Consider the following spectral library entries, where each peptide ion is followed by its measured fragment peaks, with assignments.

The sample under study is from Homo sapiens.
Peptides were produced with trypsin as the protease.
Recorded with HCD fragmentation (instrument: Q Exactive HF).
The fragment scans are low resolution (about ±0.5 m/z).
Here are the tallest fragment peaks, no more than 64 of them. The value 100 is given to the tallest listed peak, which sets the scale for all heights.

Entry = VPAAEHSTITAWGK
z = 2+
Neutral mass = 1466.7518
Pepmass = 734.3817
peak_mz Intensity Annotation
129.09 39.3 y1-H2O+
130.05 42.0 y1-NH3+
136.04 21.3
141.16 17.2
147.09 33.3 y1+
159.09 100.0 imm. W
169.10 48.3 a2+
175.22 16.5
181.20 10.6
185.11 12.3
186.11 18.6 y2-H2O+
187.19 16.2
197.17 26.8 b2+
204.15 83.6 y2+
209.15 33.5
225.19 11.3
240.18 32.9 a3+
244.14 12.4
249.18 10.7
268.19 16.8 b3+
298.11 11.6
311.16 13.0 a4+
333.20 10.4
339.21 16.2 b4+
341.19 14.2
369.21 30.2
390.24 57.8 y3+
436.96 10.8
445.78 18.2
461.26 23.1 y4+
478.23 18.9
496.28 12.2
500.78 17.7 y9++
506.26 17.5
522.29 11.2
562.27 25.0 y5+
577.30 16.3 a6+
593.28 16.4
597.43 12.2
600.74 11.6 y11++
605.30 18.4 b6+
606.39 14.2
611.44 14.2
670.37 11.8
675.52 19.0 y6+
676.39 14.7
684.84 41.2 y13++
692.38 14.2 b7+
694.38 11.0
702.00 57.1
776.41 11.6 y7+
789.44 10.5
793.39 24.8 b8+
807.31 12.3
863.43 30.2 y8+
864.38 11.3 y8+ 13C
888.31 10.6
890.44 20.6
906.43 12.4 b9+
961.55 15.4
989.51 14.9 b10-H2O+
1000.47 16.2 y9+
1060.60 10.5 b11-H2O+
1271.70 14.0 y12+
//
Estimated confidence: 99%

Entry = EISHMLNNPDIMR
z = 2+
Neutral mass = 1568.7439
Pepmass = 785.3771
peak_mz Intensity Annotation
129.19 46.2
156.02 16.1
157.13 35.3 y1-H2O+
175.11 49.5 y1+
183.10 10.7
185.20 51.3
193.11 12.6
197.20 27.3
200.14 9.3
213.20 10.2
215.23 42.2 a2+
225.11 52.7 b2-H2O+
229.25 9.5
241.22 12.5
269.14 31.8
272.24 9.6
289.18 15.3 y2-NH3+
298.16 17.2
303.17 21.0
306.28 14.4 y2+
307.24 32.4
326.30 13.6
338.13 12.9
356.04 28.7
381.07 12.9
397.11 9.5
413.30 24.4 b7++
419.29 62.5 y3+
420.24 15.0 y3+ 13C
421.27 33.6 y7-H2O++
426.21 11.0
431.10 10.2
435.23 20.1
439.21 18.1 a4+
449.25 28.2 b4-H2O+
467.16 29.1 b4+
496.32 12.3
517.29 10.7 y4-NH3+
522.22 16.1
526.35 11.1
552.32 10.7 y9++
598.04 12.1
621.00 17.7 y10++
631.35 27.0 y5+
678.32 9.8
728.53 10.1
745.32 22.6 y6+
747.43 11.3
777.09 10.0
842.52 12.3
859.46 41.7 y7+
860.51 13.4 y7+ 13C
864.36 13.4
972.50 94.8 y8+
973.65 25.0 y8+ 13C
989.51 9.7
1086.42 10.9
1101.56 9.4
1103.61 100.0 y9+
1104.59 19.5 y9+ 13C
1240.70 19.6 y10+
1265.68 24.5
1266.51 11.0
1367.51 10.9
//
Estimated confidence: 99%